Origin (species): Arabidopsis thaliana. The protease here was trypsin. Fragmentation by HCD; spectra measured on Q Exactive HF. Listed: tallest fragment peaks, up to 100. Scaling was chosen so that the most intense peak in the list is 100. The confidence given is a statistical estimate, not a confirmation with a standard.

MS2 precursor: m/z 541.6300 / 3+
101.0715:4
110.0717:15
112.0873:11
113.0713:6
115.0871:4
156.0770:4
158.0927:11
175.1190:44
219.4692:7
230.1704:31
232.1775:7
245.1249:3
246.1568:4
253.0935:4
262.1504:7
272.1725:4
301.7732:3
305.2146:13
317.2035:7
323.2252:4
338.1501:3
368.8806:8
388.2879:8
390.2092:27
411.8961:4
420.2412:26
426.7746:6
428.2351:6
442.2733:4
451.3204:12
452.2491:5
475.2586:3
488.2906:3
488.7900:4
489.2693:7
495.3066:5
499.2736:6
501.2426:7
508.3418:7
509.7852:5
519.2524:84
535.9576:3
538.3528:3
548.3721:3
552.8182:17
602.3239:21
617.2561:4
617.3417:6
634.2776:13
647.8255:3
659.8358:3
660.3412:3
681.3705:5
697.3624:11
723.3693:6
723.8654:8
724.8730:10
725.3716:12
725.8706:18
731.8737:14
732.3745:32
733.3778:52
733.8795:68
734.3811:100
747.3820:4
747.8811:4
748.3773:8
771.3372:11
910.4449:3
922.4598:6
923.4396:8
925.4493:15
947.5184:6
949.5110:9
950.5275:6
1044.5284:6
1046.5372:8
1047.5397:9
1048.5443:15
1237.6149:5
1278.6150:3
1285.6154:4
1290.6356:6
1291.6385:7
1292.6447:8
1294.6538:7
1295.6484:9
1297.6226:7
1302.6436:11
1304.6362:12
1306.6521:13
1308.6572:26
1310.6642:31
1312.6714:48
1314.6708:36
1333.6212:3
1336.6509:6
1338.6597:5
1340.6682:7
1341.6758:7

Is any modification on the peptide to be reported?
Modified: yes (a TMTpro tag on the N-terminus and a TMTpro tag on K2).

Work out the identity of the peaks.
  175.12 y1+
  262.15 y2+
  390.21 y3+
  519.25 y4+
  634.28 y5+
  771.34 y6+
  602.32 y7++
  420.24 b1+
  426.77 b2++
  495.31 b3++
  552.82 b4++
  617.34 b5++
  681.37 b6++
  158.09 y1-NH3+
  245.12 y2-NH3+
  501.24 y4-H2O+
  617.26 y5-NH3+
  535.96 precursor-NH3+++
  101.07 imm Q
  110.07 imm H
  112.09 imm R-NH3
  305.21 whole tag

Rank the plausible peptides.
[+304.2071]-DK[+304.2071]HDEQSR
Est. probability: 99%

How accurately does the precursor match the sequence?
Using the theoretical m/z of 541.6296, one obtains an error of +0.8 ppm.